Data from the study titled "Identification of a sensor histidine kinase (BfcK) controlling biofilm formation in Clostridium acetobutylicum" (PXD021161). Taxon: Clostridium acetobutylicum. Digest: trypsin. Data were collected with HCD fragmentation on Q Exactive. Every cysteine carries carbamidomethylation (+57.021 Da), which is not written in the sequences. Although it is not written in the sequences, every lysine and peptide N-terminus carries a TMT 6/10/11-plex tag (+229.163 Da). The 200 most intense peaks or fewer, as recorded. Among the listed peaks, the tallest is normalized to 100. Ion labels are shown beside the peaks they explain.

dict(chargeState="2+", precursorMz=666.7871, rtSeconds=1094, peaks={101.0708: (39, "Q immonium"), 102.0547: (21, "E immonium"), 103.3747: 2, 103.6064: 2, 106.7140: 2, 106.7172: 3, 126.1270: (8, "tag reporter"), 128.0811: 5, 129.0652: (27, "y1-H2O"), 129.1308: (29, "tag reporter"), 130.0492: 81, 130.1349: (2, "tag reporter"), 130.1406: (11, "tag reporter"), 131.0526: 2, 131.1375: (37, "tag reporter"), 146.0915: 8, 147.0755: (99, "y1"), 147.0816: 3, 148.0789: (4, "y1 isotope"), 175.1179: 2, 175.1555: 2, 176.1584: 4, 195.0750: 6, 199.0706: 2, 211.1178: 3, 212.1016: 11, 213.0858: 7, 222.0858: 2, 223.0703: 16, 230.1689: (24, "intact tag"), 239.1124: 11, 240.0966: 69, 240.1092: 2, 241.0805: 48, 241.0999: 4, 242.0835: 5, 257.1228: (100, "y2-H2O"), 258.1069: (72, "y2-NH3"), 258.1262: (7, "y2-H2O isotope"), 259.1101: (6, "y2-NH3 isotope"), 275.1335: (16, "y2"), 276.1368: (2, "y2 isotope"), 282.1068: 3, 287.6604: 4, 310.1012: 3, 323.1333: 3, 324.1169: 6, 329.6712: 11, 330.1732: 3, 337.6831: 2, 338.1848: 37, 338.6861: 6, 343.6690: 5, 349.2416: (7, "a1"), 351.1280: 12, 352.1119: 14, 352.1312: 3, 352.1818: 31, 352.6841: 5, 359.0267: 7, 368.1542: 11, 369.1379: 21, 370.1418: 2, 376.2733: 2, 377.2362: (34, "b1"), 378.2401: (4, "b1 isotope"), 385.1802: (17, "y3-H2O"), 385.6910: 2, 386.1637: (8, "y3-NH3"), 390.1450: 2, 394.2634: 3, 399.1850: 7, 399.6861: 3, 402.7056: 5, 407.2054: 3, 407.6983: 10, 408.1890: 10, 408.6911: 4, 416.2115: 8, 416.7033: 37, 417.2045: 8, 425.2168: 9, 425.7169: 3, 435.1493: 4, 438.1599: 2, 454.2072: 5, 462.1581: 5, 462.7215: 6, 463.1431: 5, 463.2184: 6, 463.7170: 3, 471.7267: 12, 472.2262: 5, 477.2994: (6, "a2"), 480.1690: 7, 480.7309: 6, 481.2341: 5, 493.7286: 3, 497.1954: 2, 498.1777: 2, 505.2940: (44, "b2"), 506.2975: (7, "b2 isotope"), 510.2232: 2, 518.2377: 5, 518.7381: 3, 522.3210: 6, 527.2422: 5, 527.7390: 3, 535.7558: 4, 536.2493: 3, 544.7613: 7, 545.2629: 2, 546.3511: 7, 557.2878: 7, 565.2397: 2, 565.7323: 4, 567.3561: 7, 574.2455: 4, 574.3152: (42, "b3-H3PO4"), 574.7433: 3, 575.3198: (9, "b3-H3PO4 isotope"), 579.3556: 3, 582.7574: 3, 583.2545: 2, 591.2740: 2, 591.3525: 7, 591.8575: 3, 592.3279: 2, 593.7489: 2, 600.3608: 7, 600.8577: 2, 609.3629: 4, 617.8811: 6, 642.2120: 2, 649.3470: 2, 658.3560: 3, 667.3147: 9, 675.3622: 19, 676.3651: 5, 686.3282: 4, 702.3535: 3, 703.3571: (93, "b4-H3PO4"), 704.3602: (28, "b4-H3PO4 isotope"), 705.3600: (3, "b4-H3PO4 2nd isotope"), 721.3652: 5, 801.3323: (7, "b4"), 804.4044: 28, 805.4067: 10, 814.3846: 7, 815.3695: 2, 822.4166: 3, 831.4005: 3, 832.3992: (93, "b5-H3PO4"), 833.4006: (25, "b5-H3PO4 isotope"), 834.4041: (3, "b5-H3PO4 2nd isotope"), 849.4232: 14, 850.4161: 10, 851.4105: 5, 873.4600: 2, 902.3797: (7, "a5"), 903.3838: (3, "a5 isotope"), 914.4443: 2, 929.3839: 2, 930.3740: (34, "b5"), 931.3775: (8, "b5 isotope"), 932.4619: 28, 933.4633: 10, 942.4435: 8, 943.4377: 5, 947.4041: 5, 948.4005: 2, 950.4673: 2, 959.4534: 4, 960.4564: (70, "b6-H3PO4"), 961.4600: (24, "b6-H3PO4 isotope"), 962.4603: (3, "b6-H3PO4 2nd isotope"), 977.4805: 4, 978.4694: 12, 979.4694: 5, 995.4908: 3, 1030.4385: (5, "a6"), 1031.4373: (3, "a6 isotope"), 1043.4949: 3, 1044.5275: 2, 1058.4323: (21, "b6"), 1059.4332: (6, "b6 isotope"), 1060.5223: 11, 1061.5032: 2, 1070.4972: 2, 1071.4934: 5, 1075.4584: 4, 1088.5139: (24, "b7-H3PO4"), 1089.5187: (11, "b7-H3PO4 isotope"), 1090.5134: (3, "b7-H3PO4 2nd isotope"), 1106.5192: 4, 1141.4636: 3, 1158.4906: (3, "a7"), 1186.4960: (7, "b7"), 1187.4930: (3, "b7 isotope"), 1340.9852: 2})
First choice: FQS(+79.97)EEQQQ [confident, 99%]
Elemental formula: C50[13C]4H83N13[15N]O23P
Calculated mass: 1331.5598 Da
Mass error: -0.1 ppm
Organism: Bos taurus
Cleavage: one end was not made by the enzyme
Order taken from the database: S3-E4